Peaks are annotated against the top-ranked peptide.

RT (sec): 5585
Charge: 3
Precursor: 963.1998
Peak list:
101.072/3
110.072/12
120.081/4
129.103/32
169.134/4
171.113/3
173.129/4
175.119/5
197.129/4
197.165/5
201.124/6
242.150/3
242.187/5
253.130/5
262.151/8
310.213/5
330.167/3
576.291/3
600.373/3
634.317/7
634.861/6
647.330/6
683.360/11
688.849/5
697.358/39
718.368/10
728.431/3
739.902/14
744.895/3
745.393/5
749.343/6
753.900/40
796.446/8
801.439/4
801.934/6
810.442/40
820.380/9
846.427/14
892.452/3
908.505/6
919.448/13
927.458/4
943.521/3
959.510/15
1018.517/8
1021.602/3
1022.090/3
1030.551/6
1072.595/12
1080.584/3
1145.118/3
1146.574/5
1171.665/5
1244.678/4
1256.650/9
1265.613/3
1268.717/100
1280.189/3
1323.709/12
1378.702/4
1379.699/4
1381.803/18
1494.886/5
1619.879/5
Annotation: 175.119 (y1) | 576.291 (y4) | 647.330 (y5) | 718.368 (y6) | 846.427 (y7) | 959.510 (y8) | 1072.595 (y9) | 1171.665 (y10) | 1268.717 (y11) | 634.861 (y11 2+) | 1381.803 (y12) | 1494.886 (y13) | 1080.584 (y19 2+) | 1244.678 (y22 2+) | 1280.189 (y23 2+) | 1323.709 (y24 2+) | 242.187 (b2) | 600.373 (b6) | 728.431 (b7) | 943.521 (b9) | 1030.551 (b10) | 1256.650 (b12) | 697.358 (b13 2+) | 753.900 (b14 2+) | 1619.879 (b15) | 810.442 (b15 2+) | 908.505 (b17 2+) | 688.849 (b13-NH3 2+) | 744.895 (b14-H2O 2+) | 745.393 (b14-NH3 2+) | 801.439 (b15-H2O 2+) | 801.934 (b15-NH3 2+) | 169.134 (internal PV-CO) | 173.129 (internal IS-CO) | 197.129 (internal PV) | 201.124 (internal IS) | 242.150 (internal LQ) | 310.213 (internal LPV) | 101.072 (imm(Q)) | 110.072 (imm(H))
Match: KISASLQSQSPEHLLPVLIQAAQLC(cam)R
How sure: 0.99
Chemical formula: C126H215N37O38S | Calculated mass: 2886.5749 Da | Intensity explained: 73% | From protein: Signal recognition particle subunit SRP72 (SRP72, O76094) | Organism: Homo sapiens | Neutral mass: 2886.578 Da
Likely co-fragmented peptide: EVLFLHVNDGSSLESLQVVADSGLDSR, 3+, precursor 962.82. Ions: 262.151 (y2) | 634.317 (y6) | 749.343 (y7) | 820.380 (y8) | 919.448 (y9) | 1018.517 (y10) | 1146.574 (y11)

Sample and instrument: The biological material was derived from Homo sapiens. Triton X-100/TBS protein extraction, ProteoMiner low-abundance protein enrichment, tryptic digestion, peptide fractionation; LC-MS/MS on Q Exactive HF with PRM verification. Experimental condition: material: kidney tissue; method: LC-MS/MS, Q Exactive HF. enzyme=trypsin. Fragmentation by HCD.